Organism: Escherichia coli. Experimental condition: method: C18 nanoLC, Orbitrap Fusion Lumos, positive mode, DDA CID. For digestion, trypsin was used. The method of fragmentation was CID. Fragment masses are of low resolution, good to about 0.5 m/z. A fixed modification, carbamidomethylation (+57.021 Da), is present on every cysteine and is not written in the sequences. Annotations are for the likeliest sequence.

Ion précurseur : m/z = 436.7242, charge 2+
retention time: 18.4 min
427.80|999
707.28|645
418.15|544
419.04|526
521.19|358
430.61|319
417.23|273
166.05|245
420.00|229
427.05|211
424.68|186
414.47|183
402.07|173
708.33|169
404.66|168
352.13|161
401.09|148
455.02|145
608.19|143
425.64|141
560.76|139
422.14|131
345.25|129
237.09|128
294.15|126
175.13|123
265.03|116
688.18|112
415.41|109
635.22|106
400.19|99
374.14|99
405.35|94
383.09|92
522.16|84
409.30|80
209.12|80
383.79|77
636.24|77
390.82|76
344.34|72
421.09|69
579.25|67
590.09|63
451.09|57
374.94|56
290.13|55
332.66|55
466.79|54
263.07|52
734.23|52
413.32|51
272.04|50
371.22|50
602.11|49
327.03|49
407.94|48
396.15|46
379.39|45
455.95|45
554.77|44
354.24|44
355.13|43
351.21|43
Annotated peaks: 166.05: y1 | 265.03: y2 | 352.13: y3 | 451.09: y4 | 522.16: y5 | 579.25: y6 | 294.15: b2 | 351.21: b3 | 422.14: b4 | 521.19: b5 | 608.19: b6 | 707.28: b7 | 427.80: p-H2O^2 | 708.33: b7 M+1
Possible sequences:
* RHGAVSVM[+15.9949] - 0.99
Formula: C35H61N13O11S | Theoretical neutral mass: 871.4334 Da | Explained intensity: 36% | Cleavages seen: 6 of 7 | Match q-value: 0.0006 | From protein: Glutamate--tRNA ligase (gltX, Q8XBN2) | Residues: 241-248 | Protein's organism: Escherichia coli | Precursor neutral mass: 871.434 Da | Specificity: one end was not made by the enzyme | Order taken from the database: R1-H2